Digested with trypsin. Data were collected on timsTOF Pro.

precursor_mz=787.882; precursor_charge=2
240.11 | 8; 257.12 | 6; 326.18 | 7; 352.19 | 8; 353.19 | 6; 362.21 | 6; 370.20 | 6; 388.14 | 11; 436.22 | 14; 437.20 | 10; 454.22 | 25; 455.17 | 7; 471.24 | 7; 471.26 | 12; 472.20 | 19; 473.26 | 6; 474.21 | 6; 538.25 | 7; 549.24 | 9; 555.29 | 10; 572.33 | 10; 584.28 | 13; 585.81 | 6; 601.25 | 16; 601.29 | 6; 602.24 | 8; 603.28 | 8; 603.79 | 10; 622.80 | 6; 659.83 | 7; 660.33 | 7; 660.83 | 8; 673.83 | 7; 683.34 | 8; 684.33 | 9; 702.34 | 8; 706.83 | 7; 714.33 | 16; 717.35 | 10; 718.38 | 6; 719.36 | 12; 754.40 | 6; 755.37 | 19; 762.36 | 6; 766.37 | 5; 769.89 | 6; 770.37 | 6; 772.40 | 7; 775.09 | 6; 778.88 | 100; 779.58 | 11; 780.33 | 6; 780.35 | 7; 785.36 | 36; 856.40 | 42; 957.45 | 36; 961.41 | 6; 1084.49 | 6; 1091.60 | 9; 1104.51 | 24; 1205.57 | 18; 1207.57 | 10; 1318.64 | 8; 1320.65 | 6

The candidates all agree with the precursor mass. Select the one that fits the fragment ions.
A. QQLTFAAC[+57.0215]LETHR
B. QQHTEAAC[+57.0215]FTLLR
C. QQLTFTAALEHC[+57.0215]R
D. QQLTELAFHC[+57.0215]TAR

The answer is QQLTFTAALEHC[+57.0215]R, option C.

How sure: secure, 99%
Labelled peaks: b2 at 257.12; b3-H2O at 352.19; b3 at 370.20; b4-NH3 at 454.22; y3-NH3 at 455.17; b4 at 471.26; y3 at 472.20; y4 at 601.25; b5-NH3 at 601.29; y10^2 at 603.28; y11^2 at 659.83; b6-NH3 at 702.34; y5 at 714.33; b6 at 719.36; b7-H2O at 772.40; precursor-H2O^2 at 778.88; y6 at 785.36; y7 at 856.40; y8 at 957.45; y9 at 1104.51; y10 at 1205.57; y11 at 1318.64